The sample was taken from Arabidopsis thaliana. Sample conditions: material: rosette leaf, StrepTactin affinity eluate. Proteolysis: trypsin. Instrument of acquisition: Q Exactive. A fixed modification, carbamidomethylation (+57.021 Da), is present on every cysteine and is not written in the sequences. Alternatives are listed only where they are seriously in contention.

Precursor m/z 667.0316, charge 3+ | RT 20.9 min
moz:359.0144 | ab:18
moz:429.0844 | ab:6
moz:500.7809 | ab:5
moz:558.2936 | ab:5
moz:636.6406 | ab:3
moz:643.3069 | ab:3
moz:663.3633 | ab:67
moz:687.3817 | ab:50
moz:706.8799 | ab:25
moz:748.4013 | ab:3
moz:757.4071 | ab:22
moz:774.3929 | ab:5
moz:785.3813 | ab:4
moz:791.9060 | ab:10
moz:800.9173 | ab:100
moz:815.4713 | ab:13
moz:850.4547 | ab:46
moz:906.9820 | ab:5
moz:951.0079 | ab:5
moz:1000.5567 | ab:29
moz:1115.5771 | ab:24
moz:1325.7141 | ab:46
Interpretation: VSLVSTSPIDGQKPGTSGLR
Match probability: 99%
Modifications: none | Elemental formula: C85H147N25O30 | Precursor error: -0.8 ppm | Matched intensity: 91% | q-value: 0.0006 | Measured neutral mass: 1998.073 Da | Stretches of unproven order: V1-S2, P8-I9, G11-Q12, P14-R20
Assigned peaks:
* 687.3817 = y7
* 815.4713 = y8
* 1000.5567 = y10
* 500.7809 = y10(2+)
* 1115.5771 = y11
* 558.2936 = y11(2+)
* 1325.7141 = y13
* 663.3633 = y13(2+)
* 706.8799 = y14(2+)
* 757.4071 = y15(2+)
* 800.9173 = y16(2+)
* 850.4547 = y17(2+)
* 906.9820 = y18(2+)
* 748.4013 = y15-H2O(2+)
* 791.9060 = y16-H2O(2+)